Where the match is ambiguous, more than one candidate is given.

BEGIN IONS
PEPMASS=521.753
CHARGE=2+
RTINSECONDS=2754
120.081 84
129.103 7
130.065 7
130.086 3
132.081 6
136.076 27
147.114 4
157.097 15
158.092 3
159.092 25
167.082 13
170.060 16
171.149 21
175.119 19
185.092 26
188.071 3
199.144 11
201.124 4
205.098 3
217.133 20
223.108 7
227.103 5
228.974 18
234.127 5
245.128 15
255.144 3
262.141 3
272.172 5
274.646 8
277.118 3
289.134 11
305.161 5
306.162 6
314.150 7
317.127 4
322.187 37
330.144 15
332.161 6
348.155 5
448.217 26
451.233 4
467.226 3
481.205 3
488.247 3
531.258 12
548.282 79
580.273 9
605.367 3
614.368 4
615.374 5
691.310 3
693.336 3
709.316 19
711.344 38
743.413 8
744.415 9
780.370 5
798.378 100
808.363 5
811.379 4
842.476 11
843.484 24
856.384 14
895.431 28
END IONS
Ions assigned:
imm(F): 120.08
imm(Y): 136.08
internal PS-CO: 157.10
y1-NH3: 158.09
internal PS-H2O: 167.08
y1: 175.12
internal PS: 185.09
a2: 217.13
internal PE: 227.10
b2: 245.13
y4++: 274.65
internal EF: 277.12
y2-NH3: 305.16
b3-H2O: 314.15
y2: 322.19
internal PSY-H2O: 330.14
b3: 332.16
internal PSY: 348.16
y7++: 448.22
y3: 451.23
y4-NH3: 531.26
y4: 548.28
y5-H2O: 693.34
y5: 711.34
y6-H2O: 780.37
y6: 798.38
y7: 895.43
Hits:
* FPSYPEFR | high
Chemical formula: C51H67N11O13
Calculated monoisotopic mass: 1041.4920 Da
Matched intensity: 67%
Bond coverage: 7 of 7
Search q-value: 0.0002
Precursor neutral mass: 1041.491 Da

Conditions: The sample: organism: Metallosphaera javensis; material: whole cells; treatment: none (host monoculture). Proteins were cut into peptides with trypsin. Measured on Orbitrap Exploris 480 (HCD).